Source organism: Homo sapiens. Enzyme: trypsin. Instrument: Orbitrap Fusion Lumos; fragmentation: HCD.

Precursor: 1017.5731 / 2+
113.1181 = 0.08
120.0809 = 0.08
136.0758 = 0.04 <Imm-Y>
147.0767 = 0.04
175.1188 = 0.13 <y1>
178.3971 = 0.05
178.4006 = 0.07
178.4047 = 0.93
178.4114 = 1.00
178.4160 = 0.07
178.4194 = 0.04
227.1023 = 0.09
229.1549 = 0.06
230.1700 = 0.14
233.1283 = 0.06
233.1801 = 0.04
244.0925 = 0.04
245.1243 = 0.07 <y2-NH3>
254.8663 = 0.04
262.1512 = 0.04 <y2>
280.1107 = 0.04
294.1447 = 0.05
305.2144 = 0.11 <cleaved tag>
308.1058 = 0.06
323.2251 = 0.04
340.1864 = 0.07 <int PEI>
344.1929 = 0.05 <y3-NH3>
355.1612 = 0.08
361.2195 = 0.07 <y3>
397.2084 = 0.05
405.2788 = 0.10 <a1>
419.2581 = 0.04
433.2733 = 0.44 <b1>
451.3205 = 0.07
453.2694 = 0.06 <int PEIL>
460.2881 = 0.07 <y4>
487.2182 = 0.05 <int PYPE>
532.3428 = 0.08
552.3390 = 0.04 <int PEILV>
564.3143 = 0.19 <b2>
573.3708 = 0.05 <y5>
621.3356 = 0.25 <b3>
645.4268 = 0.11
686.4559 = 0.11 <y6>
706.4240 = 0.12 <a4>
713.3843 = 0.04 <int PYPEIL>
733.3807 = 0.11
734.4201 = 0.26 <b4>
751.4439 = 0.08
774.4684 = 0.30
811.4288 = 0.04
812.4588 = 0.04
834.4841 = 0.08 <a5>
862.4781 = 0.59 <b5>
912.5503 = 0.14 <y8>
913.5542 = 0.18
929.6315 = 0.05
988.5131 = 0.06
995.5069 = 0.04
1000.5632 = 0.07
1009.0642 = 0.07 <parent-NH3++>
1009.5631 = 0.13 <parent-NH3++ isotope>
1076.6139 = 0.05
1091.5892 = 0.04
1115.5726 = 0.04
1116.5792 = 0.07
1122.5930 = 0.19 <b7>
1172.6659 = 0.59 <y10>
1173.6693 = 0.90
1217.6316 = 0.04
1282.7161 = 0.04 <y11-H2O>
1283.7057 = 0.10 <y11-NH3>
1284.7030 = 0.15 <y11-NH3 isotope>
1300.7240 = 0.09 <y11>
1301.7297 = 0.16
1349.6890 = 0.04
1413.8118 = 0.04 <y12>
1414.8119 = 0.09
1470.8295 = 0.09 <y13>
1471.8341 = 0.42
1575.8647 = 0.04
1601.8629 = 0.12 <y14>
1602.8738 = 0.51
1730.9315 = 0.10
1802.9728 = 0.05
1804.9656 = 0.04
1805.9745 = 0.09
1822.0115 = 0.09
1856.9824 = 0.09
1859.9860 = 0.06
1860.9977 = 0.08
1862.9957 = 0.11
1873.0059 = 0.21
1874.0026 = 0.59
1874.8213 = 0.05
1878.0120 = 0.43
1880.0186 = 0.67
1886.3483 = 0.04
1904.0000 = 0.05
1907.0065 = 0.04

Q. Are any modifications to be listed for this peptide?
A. Yes. Present: a TMTpro tag on the N-terminus.

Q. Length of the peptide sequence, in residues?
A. Length: 15 residues.

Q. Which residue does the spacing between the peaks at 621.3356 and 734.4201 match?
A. The match is leucine or isoleucine (L/I): gap 113.0845, residue mass 113.0841.

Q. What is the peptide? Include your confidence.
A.
- (tmtpro)-QMGLQPYPEILVVSR (prob. 99%)

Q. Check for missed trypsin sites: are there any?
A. It has none.